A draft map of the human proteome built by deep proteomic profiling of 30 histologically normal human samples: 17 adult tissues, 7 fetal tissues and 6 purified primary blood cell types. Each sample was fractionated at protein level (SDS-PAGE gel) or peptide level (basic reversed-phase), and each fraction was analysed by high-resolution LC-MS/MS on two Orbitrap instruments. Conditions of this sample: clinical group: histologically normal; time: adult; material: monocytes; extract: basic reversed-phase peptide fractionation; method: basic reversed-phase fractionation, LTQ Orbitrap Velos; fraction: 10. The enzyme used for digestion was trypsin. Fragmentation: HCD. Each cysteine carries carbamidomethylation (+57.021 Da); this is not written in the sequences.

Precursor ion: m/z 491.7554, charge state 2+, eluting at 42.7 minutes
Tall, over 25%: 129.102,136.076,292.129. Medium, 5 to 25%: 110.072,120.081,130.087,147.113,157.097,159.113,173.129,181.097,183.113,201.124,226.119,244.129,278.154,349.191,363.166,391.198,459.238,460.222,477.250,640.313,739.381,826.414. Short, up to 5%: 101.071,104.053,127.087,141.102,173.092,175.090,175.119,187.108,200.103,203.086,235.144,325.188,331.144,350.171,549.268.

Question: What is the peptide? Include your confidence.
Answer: [Carbamyl]-LSVYQAMK (prob. 99%)

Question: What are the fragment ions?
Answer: {"a_1": 129.102, "imm(Y)": 136.076, "int. YQ": 292.129, "y_3": 349.191, "y_5": 640.313, "y_1": 147.113, "b_1": 157.097, "int. YQA": 363.166, "y_2": 278.154, "y_7": 826.414, "y_1-NH3": 130.087, "b_2-H2O": 226.119, "int. SV-CO": 159.113, "y_4": 477.250, "y_4-NH3": 460.222, "y_6": 739.381, "int. VYQ": 391.198, "y_4-H2O": 459.238, "b_2": 244.129, "int. SVY": 350.171, "int. QAM": 331.144, "int. SV": 187.108, "b_3-H2O": 325.188, "imm(Q)": 101.071, "int. QA": 200.103, "int. AM-CO": 175.090, "int. AM": 203.086, "imm(M)": 104.053}

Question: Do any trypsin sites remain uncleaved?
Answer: Zero missed sites.

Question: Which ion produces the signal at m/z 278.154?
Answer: That's y_2 at m/z 278.154, in other words the last 2 residues (MK), charge 1+.

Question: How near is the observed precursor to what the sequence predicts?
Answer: m/z calculated: 491.7550. Resulting error: +0.9 ppm.